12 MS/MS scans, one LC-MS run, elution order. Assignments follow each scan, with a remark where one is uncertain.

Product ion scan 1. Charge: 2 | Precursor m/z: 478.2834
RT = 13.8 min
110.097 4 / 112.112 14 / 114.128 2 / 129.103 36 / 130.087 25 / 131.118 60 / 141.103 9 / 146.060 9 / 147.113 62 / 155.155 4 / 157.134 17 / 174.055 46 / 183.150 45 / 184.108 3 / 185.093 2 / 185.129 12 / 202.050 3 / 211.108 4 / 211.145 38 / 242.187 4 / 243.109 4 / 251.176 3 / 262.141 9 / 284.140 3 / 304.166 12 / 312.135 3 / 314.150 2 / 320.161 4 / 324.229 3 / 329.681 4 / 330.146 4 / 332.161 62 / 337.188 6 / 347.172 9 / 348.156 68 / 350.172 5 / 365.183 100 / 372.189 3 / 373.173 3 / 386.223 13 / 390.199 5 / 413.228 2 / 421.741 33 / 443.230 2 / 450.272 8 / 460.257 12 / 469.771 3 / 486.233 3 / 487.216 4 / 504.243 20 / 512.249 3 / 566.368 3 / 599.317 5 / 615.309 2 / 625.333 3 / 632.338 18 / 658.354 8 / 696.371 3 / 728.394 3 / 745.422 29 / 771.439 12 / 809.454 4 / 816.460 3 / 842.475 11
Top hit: none found

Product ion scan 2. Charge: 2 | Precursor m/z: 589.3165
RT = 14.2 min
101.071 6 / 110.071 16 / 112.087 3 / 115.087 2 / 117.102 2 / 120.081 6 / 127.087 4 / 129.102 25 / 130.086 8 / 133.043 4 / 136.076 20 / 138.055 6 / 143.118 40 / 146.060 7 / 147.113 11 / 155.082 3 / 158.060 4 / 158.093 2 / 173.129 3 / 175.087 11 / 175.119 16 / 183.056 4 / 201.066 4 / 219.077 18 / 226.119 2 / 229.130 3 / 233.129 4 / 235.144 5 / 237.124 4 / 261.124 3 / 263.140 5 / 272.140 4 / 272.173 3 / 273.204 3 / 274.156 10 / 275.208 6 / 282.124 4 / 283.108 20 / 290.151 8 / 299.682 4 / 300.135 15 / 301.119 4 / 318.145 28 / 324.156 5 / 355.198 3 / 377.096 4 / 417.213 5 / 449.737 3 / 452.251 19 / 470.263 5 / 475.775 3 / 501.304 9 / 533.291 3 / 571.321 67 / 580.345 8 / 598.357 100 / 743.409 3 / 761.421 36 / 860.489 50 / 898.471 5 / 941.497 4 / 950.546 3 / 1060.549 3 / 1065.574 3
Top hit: VW(diox)VYPPEKK
Confidence: fairly confident
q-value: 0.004
Identified fragments:
mz,ion
129.102,y1-H2O
130.086,y1-NH3
136.076,imm Y
147.113,y1
233.129,YP-CO internal
235.144,VY-CO internal
261.124,YP internal
263.140,VY internal
275.208,y2
290.151,a2
299.682,y5++
300.135,b2-H2O
318.145,b2
324.156,PPE internal
355.198,PEK internal
417.213,b3
452.251,PPEK internal
501.304,y4
580.345,y5-H2O
598.357,y5
743.409,y6-H2O
761.421,y6
860.489,y7
1060.549,y8-H2O

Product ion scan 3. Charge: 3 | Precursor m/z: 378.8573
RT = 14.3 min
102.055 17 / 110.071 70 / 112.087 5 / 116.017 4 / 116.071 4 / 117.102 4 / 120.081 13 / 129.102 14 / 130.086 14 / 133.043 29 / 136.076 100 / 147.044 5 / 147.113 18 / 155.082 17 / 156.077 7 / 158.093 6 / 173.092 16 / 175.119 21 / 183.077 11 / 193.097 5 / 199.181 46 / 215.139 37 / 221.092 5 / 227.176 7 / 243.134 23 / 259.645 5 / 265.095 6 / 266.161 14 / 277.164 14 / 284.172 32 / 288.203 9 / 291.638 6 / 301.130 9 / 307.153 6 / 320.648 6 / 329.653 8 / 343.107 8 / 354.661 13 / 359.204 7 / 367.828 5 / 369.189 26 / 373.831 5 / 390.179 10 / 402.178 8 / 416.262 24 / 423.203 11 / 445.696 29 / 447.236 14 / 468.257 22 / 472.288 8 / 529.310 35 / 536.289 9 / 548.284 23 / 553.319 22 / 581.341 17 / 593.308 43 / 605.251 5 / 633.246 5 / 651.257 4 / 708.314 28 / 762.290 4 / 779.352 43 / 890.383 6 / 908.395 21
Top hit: unknown

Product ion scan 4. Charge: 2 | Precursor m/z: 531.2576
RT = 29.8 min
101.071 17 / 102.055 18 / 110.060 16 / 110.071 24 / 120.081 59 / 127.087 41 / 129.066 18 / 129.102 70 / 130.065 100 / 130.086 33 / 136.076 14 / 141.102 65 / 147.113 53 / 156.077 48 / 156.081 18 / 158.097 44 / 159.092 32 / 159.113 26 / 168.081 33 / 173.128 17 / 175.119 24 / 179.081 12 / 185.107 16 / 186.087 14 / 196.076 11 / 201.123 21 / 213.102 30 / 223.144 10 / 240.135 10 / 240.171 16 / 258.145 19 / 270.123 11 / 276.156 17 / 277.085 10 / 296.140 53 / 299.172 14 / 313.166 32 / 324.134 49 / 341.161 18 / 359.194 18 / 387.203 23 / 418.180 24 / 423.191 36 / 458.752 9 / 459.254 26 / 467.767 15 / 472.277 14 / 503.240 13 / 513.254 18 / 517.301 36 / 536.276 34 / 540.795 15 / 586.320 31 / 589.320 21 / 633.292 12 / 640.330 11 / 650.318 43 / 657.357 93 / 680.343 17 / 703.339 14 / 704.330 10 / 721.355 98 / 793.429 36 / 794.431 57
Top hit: (+26)-QWANLM(ox)EK
Confidence: leaning
Identified fragments:
mz,ion
101.071,imm Q
102.055,imm E
127.087,a1
129.102,y1-H2O
130.086,y1-NH3
147.113,y1
159.092,imm W
258.145,y2-H2O
276.156,y2
299.172,ANL internal
313.166,a2
324.134,b2-NH3
341.161,b2
359.194,y3-CH4SO
423.191,y3
472.277,y4-CH4SO
536.276,y4
586.320,y5-CH4SO
633.292,y5-NH3
650.318,y5
657.357,y6-CH4SO
703.339,y6-H2O
704.330,y6-NH3
721.355,y6

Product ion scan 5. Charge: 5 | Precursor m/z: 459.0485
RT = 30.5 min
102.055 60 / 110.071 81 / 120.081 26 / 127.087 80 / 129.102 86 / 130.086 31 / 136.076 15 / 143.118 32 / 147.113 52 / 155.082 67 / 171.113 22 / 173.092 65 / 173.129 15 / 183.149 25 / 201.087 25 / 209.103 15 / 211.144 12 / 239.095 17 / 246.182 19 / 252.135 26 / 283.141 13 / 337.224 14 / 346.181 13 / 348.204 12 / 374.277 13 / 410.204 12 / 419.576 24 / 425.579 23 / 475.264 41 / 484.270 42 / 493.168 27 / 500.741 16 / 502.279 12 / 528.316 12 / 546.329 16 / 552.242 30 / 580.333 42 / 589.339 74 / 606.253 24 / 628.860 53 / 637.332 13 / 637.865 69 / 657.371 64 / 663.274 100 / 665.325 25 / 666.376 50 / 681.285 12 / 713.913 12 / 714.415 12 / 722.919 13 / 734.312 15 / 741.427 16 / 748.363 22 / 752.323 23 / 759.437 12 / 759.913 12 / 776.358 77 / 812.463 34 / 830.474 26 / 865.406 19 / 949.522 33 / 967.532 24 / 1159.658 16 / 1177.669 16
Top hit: AEDEHLGILGPPIHANVGD(-h2o)KVK
Confidence: doubtful
Next best: AED(-h2o)EHLGILGPPIHANVGDKVK - doubtful
Too few site-determining ions to place the modification firmly.
Identified fragments (best match):
mz,ion
102.055,imm E
110.071,imm H
129.102,y1-H2O
130.086,y1-NH3
147.113,y1
173.092,a2
201.087,b2
246.182,y2
252.135,GPP internal
283.141,GD(-h2o)K internal
348.204,PIH internal
374.277,y3
419.576,y12+++
475.264,y9++
528.316,y5
580.333,y11++
628.860,y12++
657.371,y13++
713.913,y14++
714.415,y14++ iso1
734.312,b7-H2O
741.427,y7
752.323,b7
812.463,y8
865.406,b8
949.522,y9
1159.658,y11

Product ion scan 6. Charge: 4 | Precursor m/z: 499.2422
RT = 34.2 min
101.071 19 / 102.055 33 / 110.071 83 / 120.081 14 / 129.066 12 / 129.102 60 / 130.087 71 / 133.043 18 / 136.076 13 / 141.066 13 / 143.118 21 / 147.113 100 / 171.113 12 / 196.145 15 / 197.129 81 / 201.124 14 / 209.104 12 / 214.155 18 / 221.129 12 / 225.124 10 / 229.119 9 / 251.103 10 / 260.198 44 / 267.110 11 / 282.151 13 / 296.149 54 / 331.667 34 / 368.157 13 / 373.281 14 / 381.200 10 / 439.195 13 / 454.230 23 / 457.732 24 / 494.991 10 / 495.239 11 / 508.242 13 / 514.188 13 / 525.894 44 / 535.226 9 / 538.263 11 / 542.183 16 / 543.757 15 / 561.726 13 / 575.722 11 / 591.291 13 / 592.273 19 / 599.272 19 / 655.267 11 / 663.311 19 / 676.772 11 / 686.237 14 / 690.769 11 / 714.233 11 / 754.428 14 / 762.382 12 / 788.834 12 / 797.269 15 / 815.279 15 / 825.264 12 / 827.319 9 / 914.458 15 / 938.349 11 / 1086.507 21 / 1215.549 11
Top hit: QLTEHAVEGDC(cam)D(-h2o)FHILK
Confidence: fairly confident
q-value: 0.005
Identified fragments:
mz,ion
101.071,a1
102.055,imm E
110.071,imm H
120.081,imm F
129.102,y1-H2O
130.087,y1-NH3
133.043,imm C(cam)
143.118,AV-CO internal
147.113,y1
171.113,AV internal
201.124,VE-CO internal
209.104,HA internal
214.155,a2
225.124,b2-NH3
229.119,VE internal
260.198,y2
267.110,EH internal
296.149,b5-H2O++
331.667,b6-H2O++
368.157,TEH internal
373.281,y3
381.200,b7-H2O++
439.195,TEHA internal
454.230,b4-H2O
457.732,y7++
494.991,precursor-NH3++++
495.239,D(-h2o)FHI internal
508.242,y13+++
542.183,C(cam)D(-h2o)FH internal
543.757,y9++
591.291,b5-H2O
592.273,b5-NH3
599.272,y10-H2O++
663.311,b6-NH3
754.428,y6
762.382,b7-NH3
914.458,y7
1086.507,y9
1215.549,y10

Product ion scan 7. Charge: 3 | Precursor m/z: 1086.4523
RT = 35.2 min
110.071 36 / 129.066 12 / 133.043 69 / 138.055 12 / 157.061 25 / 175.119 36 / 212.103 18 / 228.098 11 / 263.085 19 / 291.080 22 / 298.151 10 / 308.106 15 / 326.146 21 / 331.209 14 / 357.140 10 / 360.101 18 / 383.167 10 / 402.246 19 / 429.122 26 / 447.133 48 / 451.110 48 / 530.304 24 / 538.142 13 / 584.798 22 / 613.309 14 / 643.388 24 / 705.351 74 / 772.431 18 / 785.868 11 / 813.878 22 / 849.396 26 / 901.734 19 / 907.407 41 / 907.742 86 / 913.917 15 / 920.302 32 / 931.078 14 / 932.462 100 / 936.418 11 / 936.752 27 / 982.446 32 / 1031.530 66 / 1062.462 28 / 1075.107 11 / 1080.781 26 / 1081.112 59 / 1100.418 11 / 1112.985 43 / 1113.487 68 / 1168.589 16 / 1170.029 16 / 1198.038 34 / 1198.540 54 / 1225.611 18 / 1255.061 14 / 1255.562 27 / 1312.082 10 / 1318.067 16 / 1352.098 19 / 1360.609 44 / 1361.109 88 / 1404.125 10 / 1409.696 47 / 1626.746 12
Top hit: C(pyrocam)FC(cam)SPNNGLTC(cam)HEAGC(cam)PSGHVC(cam)EIQAGVR
Confidence: leaning
Identified fragments:
mz,ion
110.071,imm H
129.066,AG internal
133.043,imm C(cam)
175.119,y1
212.103,PN internal
263.085,a2
291.080,b2
308.106,FC(cam) internal
326.146,PNN internal
331.209,y3
383.167,PNNG internal
402.246,y4
451.110,b3
530.304,y5
538.142,b4
584.798,y10++
613.309,y11++
643.388,y6
705.351,y13++
772.431,y7
813.878,y15++
849.396,y16++
913.917,y17++
920.302,b8
932.462,y8
936.418,y26+++
936.752,y26+++ iso1
982.446,y18++
1031.530,y9
1062.462,y19++
1080.781,precursor-NH3+++
1081.112,precursor-NH3+++ iso1
1112.985,y20++
1113.487,y20++ iso1
1168.589,y10
1198.038,y22++
1198.540,y22++ iso1
1225.611,y11
1255.061,y23++
1255.562,y23++ iso1
1312.082,y24++
1352.098,y25-NH3++
1360.609,y25++
1361.109,y25++ iso1
1404.125,y26++
1409.696,y13
1626.746,y15

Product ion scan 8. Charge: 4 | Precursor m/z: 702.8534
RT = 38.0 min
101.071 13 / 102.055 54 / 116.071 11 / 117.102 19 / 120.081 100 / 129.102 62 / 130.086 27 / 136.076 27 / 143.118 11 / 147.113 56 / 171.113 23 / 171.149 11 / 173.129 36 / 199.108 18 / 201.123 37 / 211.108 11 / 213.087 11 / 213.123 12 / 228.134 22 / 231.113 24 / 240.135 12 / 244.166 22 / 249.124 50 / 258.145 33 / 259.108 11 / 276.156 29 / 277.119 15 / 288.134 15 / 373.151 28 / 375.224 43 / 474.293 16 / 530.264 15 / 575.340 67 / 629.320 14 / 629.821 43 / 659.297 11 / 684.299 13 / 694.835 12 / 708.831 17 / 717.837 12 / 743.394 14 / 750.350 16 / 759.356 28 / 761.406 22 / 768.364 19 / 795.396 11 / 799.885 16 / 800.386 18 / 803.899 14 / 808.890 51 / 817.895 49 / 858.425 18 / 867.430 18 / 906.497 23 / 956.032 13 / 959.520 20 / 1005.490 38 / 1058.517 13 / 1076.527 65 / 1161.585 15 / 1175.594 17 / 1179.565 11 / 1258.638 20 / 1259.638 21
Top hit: EFNSD(-h2o)KEGHKYVTVVANFGETVVEK
Confidence: doubtful
Next best: EFNS(-h2o)DKEGHKYVTVVANFGETVVEK - doubtful; EFNSDKE(-h2o)GHKYVTVVANFGETVVEK - doubtful
Too few site-determining ions to place the modification firmly.
Identified fragments (best match):
mz,ion
102.055,a1
120.081,imm F
129.102,y1-H2O
130.086,y1-NH3
136.076,imm Y
143.118,VA-CO internal
147.113,y1
171.113,VA internal
173.129,VT-CO internal
201.123,VT internal
249.124,a2
258.145,y2-H2O
259.108,b2-H2O
276.156,y2
277.119,b2
373.151,b3-H2O
375.224,y3
474.293,y4
575.340,y5
659.297,b11++
708.831,b12++
743.394,y7-H2O
750.350,b13-H2O++
759.356,b13++
761.406,y7
799.885,b14-H2O++
800.386,b14-H2O++ iso1
808.890,b14++
858.425,b15++
1005.490,y9-NH3
1076.527,y10-NH3
1175.594,y11-NH3

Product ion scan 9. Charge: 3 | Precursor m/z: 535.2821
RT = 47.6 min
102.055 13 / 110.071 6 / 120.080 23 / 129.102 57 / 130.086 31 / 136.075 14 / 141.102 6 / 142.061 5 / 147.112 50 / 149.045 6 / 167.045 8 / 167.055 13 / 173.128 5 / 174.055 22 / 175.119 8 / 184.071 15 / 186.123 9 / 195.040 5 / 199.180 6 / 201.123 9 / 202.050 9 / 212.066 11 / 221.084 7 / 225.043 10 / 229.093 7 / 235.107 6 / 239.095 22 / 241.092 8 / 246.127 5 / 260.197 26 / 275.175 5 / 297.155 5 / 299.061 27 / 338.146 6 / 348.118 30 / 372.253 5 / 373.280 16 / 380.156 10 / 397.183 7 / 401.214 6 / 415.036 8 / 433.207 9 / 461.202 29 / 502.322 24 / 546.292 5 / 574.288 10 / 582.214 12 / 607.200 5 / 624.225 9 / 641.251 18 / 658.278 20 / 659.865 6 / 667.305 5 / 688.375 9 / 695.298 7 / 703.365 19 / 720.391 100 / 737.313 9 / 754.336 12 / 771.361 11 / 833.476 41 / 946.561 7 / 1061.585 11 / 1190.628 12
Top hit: NNGKEDLIW(diox)EILK
Confidence: fairly confident
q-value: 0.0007
Identified fragments:
mz,ion
102.055,imm E
129.102,y1-H2O
130.086,y1-NH3
147.112,y1
186.123,GK internal
212.066,b2-NH3
229.093,b2
260.197,y2
348.118,W(diox)E internal
373.280,y3
397.183,b4-NH3
461.202,IW(diox)E internal
502.322,y4
574.288,LIW(diox)E internal
641.251,b6-NH3
658.278,b6
659.865,y10++
688.375,y11++
703.365,y5-NH3
720.391,y5
754.336,b7-NH3
771.361,b7
833.476,y6
946.561,y7
1061.585,y8
1190.628,y9

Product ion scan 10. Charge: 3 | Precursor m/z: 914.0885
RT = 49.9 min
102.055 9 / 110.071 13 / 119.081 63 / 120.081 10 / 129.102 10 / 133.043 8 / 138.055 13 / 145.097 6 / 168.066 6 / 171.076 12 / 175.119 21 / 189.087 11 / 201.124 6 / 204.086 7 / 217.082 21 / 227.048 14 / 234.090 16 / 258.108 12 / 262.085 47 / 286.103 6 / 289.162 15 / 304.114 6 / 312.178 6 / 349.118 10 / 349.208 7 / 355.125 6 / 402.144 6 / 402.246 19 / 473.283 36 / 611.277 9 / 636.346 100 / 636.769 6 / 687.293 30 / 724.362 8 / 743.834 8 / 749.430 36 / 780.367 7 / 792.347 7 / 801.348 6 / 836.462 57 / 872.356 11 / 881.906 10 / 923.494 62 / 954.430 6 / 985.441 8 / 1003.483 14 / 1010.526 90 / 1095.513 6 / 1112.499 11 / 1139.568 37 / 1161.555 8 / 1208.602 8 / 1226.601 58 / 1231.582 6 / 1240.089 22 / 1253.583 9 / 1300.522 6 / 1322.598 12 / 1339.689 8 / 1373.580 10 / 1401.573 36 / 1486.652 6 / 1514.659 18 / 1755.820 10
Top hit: TC(cam)SASDIHIDN(-nh3)GFLSESSSIYALNR
Confidence: leaning
Identified fragments:
mz,ion
102.055,imm E
110.071,imm H
120.081,imm F
133.043,imm C(cam)
175.119,y1
189.087,SE-CO internal
201.124,LS internal
217.082,SE internal
234.090,a2
262.085,b2
286.103,SES-H2O internal
289.162,y2
304.114,SES internal
349.118,b3
402.144,b4-H2O
402.246,y3
473.283,y4
636.346,y5
749.430,y6
792.347,b15-H2O++
801.348,b15++
836.462,y7
872.356,b8
923.494,y8
985.441,b9
1003.483,y18++
1010.526,y9
1139.568,y10
1226.601,y11
1231.582,y23-NH3++
1240.089,y23++
1339.689,y12
1373.580,a13
1401.573,b13
1514.659,b14
1755.820,y16

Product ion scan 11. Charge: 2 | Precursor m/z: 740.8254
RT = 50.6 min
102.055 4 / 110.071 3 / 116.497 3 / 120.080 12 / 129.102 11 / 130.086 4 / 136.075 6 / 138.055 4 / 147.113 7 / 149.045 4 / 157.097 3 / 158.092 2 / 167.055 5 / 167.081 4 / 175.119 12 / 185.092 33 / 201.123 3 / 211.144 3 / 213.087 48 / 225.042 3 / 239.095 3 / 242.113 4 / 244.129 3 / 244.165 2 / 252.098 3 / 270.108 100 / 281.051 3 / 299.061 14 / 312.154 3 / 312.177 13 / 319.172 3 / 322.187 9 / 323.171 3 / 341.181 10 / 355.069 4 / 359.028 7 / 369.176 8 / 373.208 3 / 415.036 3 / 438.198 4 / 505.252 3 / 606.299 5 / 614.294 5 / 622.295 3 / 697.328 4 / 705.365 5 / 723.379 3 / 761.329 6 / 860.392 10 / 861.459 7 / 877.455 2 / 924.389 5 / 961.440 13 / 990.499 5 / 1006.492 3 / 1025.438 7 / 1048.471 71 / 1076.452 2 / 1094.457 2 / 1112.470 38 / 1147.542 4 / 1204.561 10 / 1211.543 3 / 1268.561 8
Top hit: (+26)-DAGVSTYM(ox)YEFR
Confidence: fairly confident
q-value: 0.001
Identified fragments:
mz,ion
102.055,imm E
120.080,imm F
129.102,GV-CO internal
136.075,imm Y
157.097,GV internal
158.092,y1-NH3
175.119,y1
185.092,a2
213.087,b2
242.113,a3
244.129,GVS internal
252.098,b3-H2O
270.108,b3
322.187,y2
341.181,a4
369.176,b4
438.198,b5-H2O
614.294,y4
697.328,y5-CH4SO
761.329,y5
860.392,y6-CH4SO
924.389,y6
961.440,y7-CH4SO
1025.438,y7
1048.471,y8-CH4SO
1094.457,y8-H2O
1112.470,y8
1147.542,y9-CH4SO
1204.561,y10-CH4SO
1211.543,y9
1268.561,y10

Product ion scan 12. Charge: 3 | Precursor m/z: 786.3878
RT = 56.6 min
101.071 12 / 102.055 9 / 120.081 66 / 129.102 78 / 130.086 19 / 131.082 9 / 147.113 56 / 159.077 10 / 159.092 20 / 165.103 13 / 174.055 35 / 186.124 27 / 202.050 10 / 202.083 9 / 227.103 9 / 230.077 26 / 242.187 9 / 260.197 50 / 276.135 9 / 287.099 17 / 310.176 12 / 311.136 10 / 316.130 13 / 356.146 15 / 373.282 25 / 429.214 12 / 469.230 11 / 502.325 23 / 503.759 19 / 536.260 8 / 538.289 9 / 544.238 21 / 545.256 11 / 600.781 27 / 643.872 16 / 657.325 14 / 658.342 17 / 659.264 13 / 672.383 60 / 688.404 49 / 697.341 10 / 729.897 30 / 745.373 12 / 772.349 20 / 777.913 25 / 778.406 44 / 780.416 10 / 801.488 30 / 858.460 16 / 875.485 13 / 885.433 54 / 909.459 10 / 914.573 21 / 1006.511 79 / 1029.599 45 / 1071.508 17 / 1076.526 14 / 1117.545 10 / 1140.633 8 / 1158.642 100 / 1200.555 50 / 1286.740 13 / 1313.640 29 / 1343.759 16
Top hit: SAEKEISLW(diox)FQPEELVEYK
Confidence: fairly confident
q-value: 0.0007
Identified fragments:
mz,ion
101.071,imm Q
102.055,imm E
120.081,imm F
129.102,y1-H2O
130.086,y1-NH3
131.082,a2
147.113,y1
159.077,b2
159.092,imm W
310.176,y2
356.146,PEE internal
469.230,PEEL internal
503.759,y8++
538.289,y4
545.256,b5
658.342,b6
697.341,PEELVE internal
745.373,b7
780.416,y6
858.460,b8
909.459,y7
1006.511,y8
1076.526,b9
1117.545,y9-NH3

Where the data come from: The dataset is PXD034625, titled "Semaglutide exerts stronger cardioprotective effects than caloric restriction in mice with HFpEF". The sample was prepared from Mus musculus. Proteins from plasma digested with trypsin, peptides fractionated offline (Dionex Ultimate 3000), separated by Easy-nLC 1200 and measured on Orbitrap Exploris 480 or Q Exactive HF; DDA library runs, DIA for samples. Sample details: material: blood plasma. Peptides were produced with trypsin as the protease. Acquired with HCD fragmentation.